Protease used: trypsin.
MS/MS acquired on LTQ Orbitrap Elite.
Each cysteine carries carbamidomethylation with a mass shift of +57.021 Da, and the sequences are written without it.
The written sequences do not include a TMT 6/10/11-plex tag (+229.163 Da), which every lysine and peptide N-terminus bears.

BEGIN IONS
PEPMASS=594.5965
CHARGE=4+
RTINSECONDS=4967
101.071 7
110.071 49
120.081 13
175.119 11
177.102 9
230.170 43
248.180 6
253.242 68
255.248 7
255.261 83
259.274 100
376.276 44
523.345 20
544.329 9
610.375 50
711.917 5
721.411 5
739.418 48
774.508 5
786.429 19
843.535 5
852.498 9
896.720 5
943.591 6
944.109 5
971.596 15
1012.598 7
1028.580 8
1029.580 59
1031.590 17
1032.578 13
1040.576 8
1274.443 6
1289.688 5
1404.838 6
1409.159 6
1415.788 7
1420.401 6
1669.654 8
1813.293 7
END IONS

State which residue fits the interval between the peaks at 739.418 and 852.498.
For a gap of 113.080, the match is leucine or isoleucine (L/I), with residue mass 113.084.

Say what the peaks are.
101.071 [Imm-Q], 110.071 [Imm-H], 120.081 [Imm-F], 230.170 [tag ion], 376.276 [y1], 523.345 [y2], 610.375 [y3], 711.917 [b8++], 721.411 [y4-H2O], 739.418 [y4], 843.535 [b3], 852.498 [y5], 971.596 [b4], 1040.576 [y7], 1404.838 [b8-H2O]

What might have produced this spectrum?
KQQQHVQSTLESFK 99%

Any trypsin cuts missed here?
Missed after K1; count 1.

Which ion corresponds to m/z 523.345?
Peak at m/z 523.345, assigned y2: the last 2 residues (FK), charge 1+.